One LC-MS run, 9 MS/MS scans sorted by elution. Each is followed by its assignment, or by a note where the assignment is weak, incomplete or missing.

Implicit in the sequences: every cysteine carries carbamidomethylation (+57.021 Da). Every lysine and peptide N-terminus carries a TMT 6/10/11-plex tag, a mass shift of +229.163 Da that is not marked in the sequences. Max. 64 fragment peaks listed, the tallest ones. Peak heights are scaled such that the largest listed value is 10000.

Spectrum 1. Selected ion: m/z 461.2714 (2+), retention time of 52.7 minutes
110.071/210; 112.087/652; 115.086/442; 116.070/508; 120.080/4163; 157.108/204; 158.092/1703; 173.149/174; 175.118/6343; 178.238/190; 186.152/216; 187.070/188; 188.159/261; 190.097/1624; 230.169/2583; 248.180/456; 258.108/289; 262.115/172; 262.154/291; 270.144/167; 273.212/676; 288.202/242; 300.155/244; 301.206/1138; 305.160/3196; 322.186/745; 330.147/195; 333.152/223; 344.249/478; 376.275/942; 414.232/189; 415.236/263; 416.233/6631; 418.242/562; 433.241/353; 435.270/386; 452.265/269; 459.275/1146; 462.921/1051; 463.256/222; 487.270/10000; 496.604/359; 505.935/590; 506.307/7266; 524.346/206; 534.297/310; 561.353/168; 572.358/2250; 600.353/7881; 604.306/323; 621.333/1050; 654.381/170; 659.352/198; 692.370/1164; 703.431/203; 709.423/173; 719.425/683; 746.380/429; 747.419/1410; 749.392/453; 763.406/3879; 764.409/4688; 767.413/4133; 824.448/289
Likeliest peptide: none found

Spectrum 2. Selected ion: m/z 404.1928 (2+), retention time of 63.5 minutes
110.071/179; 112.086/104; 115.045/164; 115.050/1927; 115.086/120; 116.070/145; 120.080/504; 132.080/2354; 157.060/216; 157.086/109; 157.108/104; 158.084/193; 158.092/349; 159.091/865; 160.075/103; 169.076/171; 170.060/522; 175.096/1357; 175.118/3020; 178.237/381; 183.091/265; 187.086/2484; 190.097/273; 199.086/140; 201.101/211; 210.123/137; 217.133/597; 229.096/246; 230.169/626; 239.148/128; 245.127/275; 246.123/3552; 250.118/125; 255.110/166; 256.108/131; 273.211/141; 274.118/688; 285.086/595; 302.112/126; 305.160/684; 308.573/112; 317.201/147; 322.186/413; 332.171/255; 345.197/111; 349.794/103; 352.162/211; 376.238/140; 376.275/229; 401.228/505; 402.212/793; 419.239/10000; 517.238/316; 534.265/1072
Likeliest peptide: unidentified

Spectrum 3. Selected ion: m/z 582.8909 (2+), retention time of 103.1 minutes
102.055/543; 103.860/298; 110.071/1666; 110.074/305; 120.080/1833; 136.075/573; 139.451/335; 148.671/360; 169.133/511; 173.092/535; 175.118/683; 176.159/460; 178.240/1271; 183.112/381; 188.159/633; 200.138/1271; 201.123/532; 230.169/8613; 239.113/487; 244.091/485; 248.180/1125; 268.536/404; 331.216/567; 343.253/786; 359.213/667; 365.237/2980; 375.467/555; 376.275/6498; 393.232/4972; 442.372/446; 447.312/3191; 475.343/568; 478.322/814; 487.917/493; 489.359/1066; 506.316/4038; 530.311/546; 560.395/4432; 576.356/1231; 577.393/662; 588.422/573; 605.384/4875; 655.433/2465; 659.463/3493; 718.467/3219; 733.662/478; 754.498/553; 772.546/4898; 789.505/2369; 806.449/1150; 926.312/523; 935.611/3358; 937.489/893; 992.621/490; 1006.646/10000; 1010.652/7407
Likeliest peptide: unidentified

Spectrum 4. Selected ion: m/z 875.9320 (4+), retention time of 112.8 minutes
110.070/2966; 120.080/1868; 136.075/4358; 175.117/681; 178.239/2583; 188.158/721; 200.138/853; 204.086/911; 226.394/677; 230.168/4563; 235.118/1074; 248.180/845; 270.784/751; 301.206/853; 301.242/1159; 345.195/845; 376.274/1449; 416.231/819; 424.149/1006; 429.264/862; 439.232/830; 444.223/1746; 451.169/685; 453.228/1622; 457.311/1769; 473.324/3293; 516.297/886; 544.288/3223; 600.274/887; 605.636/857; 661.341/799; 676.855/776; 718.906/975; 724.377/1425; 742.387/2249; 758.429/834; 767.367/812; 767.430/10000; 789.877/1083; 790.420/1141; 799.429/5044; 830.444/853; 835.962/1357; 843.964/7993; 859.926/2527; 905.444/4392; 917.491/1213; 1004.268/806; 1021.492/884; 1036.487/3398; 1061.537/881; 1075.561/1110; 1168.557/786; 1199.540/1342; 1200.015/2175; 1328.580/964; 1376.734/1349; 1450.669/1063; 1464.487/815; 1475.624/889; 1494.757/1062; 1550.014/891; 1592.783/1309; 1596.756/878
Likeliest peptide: DAGAPTYMYEFQYHPSFSSDM[Oxidation]KPK, 90%
Ions assigned: y10-CH4SO++ 767.430, y10++ 799.429, cleaved tag 230.168, b7 905.444, Y immonium 136.075, b8 1036.487, y2 473.324, b4 544.288, H immonium 110.070, prec-CH4SO++++ 859.926, b6 742.387, F immonium 120.080, y1 376.274, b6-H2O 724.377, b9 1199.540, y10-H2O++ 790.420, y23++++ 789.877, internal-MYE 424.149, b10 1328.580, a4 516.297, b1 345.195, b2 416.231

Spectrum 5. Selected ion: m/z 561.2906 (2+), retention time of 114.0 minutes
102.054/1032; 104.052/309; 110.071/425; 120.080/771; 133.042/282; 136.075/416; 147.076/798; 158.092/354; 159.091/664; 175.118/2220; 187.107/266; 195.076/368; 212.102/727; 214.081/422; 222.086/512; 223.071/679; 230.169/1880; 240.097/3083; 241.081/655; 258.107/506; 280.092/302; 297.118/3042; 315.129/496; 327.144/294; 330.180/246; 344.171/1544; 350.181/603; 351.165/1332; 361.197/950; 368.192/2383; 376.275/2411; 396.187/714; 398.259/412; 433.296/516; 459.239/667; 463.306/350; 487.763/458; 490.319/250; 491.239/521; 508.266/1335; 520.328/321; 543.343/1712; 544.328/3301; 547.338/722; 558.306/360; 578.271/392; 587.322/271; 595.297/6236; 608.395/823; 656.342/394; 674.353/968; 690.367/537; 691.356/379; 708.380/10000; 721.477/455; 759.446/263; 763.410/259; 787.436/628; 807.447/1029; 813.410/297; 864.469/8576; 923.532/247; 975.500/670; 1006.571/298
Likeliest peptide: no confident match

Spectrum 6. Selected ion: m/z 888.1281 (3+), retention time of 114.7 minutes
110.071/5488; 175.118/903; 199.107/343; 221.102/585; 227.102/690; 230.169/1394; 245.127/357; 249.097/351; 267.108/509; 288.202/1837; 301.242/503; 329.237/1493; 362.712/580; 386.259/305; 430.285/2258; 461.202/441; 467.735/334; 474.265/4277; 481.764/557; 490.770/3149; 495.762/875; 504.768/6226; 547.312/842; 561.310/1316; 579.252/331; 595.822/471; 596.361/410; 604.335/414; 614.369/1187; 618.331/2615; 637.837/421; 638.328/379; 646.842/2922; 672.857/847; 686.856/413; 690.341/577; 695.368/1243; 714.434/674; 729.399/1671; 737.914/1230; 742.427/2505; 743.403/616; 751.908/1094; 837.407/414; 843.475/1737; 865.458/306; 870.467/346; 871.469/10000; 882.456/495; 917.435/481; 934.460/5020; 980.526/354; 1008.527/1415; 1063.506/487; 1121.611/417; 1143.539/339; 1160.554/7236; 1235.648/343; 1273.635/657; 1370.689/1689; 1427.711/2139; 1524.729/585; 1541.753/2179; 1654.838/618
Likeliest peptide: no reliable match

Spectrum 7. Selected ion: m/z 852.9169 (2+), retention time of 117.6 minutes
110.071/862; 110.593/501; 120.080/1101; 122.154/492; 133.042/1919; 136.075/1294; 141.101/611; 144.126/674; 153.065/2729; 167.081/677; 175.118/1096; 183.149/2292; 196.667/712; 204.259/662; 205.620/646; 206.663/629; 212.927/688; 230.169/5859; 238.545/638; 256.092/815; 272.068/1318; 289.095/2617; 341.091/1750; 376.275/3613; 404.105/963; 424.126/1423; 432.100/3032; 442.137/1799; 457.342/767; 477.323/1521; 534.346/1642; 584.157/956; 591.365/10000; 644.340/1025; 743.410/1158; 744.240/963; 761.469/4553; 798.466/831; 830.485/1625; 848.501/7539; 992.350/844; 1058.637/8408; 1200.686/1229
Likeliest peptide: none found

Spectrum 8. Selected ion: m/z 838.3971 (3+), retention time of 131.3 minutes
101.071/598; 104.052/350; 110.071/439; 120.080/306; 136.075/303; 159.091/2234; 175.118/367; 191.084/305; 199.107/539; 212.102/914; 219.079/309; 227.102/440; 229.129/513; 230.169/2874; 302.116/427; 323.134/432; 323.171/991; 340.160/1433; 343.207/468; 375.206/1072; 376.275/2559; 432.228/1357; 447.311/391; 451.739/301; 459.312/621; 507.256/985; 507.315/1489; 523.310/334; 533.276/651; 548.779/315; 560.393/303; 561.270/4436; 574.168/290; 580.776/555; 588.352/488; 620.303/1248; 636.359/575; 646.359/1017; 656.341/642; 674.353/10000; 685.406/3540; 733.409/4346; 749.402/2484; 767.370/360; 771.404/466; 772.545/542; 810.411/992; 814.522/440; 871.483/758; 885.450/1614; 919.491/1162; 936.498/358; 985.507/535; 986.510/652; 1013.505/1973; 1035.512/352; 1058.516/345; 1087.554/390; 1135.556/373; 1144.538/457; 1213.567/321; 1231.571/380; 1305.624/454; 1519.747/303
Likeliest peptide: SDELPNQMSM[Oxidation]TDWPEMK, 98%
Ions assigned: b4 674.353, b3 561.270, y4 733.409, cleaved tag 230.169, y1 376.275, W immonium 159.091, b7 1013.505, b6 885.450, y2 507.315, internal-PNQ 340.160, b2 432.228, y5 919.491, a4 646.359, internal-PN 212.102, a7 M+1 986.510, a3 533.276, b4-H2O 656.341, Q immonium 101.071, y3 636.359, internal-PE-CO 199.107, a7 985.507, b5 771.404, b8 1144.538, y9-CH4SO 1305.624, internal-PE 227.102, b9 1231.571, y7 1135.556, M immonium 104.052, b9-H2O 1213.567, internal-MS 219.079, internal-MS-CO 191.084, y5-NH3++ 451.739

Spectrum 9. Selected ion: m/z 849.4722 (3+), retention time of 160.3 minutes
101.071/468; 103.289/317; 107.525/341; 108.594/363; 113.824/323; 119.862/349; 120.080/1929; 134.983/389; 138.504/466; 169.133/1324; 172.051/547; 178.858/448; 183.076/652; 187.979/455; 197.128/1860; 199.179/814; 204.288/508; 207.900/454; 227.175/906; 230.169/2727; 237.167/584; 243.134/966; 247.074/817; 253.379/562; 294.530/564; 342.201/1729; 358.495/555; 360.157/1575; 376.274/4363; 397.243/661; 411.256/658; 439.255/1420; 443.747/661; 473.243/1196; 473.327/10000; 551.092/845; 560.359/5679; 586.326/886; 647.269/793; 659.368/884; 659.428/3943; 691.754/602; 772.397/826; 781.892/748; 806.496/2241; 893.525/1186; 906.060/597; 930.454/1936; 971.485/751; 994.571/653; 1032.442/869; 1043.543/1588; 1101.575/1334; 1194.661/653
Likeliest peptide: unknown

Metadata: Sample species: Felis catus. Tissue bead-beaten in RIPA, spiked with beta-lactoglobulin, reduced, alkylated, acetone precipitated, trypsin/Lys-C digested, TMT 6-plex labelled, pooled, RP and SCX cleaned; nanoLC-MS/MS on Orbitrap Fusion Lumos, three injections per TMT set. Sample conditions: material: kidney cortex. Digestion protease: trypsin. The experiment used Orbitrap Fusion Lumos as its mass spectrometer.